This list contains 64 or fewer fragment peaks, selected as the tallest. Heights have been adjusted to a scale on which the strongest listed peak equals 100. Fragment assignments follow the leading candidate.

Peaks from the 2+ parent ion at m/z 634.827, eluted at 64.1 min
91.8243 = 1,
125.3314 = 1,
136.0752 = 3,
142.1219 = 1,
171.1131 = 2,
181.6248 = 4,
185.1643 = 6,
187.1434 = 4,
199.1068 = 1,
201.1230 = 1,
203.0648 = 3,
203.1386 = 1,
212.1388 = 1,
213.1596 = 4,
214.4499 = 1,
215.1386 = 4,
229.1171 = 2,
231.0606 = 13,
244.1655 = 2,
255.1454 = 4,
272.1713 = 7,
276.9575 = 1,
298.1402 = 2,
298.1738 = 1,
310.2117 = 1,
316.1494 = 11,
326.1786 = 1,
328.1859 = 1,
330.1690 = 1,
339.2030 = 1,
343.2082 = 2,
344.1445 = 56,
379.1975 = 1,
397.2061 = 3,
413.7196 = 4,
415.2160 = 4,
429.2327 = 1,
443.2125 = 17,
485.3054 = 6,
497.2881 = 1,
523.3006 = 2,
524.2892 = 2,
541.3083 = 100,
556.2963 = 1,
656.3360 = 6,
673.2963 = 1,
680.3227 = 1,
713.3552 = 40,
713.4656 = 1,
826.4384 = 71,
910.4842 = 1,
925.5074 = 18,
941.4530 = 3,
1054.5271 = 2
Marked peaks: y2 +PR = 272.1713, y3 +A = 343.2082, y5 +PT = 541.3083, y6 +D = 656.3360, y7 +G = 713.3552, y8 +L = 826.4384, y8++ = 413.7196, y9 +V = 925.5074, b2 +DD = 231.0606, b3 +L = 344.1445, b4 +V = 443.2125, b5 +L = 556.2963, y2-NH3 = 255.1454, y3-NH3 = 326.1786, y5-H2O = 523.3006, a2 = 203.0648, a3 = 316.1494, a4 = 415.2160, int. LG = 171.1131, int. LV-CO = 185.1643, int. PT = 199.1068, int. DL-CO = 201.1230, int. LV = 213.1596, int. DL = 229.1171, int. DLV = 328.1859
Proposed sequence: DDLVLGDPTAPR (99%)
PTMs: none
Molecular formula: C54H89N15O20
Monoisotopic mass: 1267.6408 Da
Measured neutral mass: 1267.639 Da
Residues the ladder does not order: P8-T9, P11-R12

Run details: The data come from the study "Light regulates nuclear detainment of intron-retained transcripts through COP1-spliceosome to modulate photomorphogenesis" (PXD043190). The sample material stems from Arabidopsis thaliana. Conditions of this sample: genotype: DCS1 overexpression (YFP tag); treatment: immunoprecipitation bait DCS1 (YFP tag). The proteins had been digested by trypsin. MS/MS on Orbitrap Fusion, fragmentation by HCD.